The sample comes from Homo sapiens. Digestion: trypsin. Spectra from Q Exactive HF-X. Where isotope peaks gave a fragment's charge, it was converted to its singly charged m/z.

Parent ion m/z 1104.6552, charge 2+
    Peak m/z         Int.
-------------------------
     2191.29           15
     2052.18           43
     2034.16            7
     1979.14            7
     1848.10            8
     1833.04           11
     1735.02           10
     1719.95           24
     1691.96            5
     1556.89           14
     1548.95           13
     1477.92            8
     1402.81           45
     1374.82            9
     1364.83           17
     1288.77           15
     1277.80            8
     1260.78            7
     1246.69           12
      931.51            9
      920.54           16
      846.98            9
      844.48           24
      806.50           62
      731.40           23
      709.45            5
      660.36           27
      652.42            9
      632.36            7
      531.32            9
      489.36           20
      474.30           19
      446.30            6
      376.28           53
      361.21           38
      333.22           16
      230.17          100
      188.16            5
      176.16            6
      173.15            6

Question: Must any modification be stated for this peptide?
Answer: Yes. On the peptide: a TMT 6/10/11-plex tag on the N-terminus, a TMT 6/10/11-plex tag on K8 and a TMT 6/10/11-plex tag on K14.

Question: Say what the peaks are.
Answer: 376.28 = y(1) | 489.36 = y(2) | 652.42 = y(3) | 709.45 = y(4) | 806.50 = y(5) | 920.54 = y(6) | 1277.80 = y(7) | 1364.83 = y(8) | 1477.92 = y(9) | 1548.95 = y(10) | 1735.02 = y(12) | 1848.10 = y(13) | 361.21 = b(1) | 474.30 = b(2) | 531.32 = b(3) | 660.36 = b(4) | 731.40 = b(5) | 844.48 = b(6) | 931.51 = b(7) | 1288.77 = b(8) | 1402.81 = b(9) | 1556.89 = b(11) | 1719.95 = b(12) | 1833.04 = b(13) | 1260.78 = y(7)-NH3 | 333.22 = a(1) | 446.30 = a(2) | 632.36 = a(4) | 1374.82 = a(9) | 1691.96 = a(12) | 230.17 = tag ion

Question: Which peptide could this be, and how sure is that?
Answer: {"[TMT6plex]-MLGEALSK[TMT6plex]NPGYIK[TMT6plex]": "confident, 99%"}

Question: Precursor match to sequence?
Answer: The calculated m/z is 1104.6551, so the error is +0.1 ppm.

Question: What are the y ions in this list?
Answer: y1, y2, y3, y4, y5, y6, y7, y8, y9, y10, y12 and y13.

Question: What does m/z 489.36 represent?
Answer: It is y(2) at m/z 489.36: the last 2 residues (IK), charge 1+.